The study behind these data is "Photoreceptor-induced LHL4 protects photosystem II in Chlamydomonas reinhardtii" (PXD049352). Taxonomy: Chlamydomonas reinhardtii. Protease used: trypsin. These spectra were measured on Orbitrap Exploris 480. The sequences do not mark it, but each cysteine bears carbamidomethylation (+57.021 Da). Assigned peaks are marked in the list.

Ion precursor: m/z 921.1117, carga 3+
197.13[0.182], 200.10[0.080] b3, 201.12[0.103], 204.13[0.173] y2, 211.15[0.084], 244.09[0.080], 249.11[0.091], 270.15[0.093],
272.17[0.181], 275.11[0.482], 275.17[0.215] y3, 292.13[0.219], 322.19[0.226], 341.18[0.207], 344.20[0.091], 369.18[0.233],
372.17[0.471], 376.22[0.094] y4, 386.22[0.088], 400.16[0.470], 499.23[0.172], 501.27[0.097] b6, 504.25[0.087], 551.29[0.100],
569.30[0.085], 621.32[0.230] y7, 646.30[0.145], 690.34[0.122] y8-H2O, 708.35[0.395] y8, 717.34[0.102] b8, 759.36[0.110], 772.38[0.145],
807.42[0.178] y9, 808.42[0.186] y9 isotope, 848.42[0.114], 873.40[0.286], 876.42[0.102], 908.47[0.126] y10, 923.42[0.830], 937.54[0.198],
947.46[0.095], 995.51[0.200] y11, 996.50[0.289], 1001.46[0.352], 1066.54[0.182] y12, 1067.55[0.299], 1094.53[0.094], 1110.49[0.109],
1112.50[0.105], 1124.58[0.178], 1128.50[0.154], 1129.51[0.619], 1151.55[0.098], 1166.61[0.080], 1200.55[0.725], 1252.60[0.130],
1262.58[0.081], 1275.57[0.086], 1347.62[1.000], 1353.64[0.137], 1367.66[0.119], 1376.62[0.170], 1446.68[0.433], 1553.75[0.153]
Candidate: GAASTLSESWVGDFSTVASTVSGSTTAGK
How sure: fairly confident, 90%
Mods: none
Theoretical neutral mass: 2760.3090 Da
Precursor mass error: +1.5 ppm
Cleavages seen: 12 of 28
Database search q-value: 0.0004
Protein: Maintenance of Photosystem II under High light 2 C-terminal domain-containing protein (CHLRE_06g256250v5, A8HY43)
Protein positions: 121-149
Order taken from the database: G1-A3, S4-L6, S7-E8, S9-V17, G23-T25, G28-K29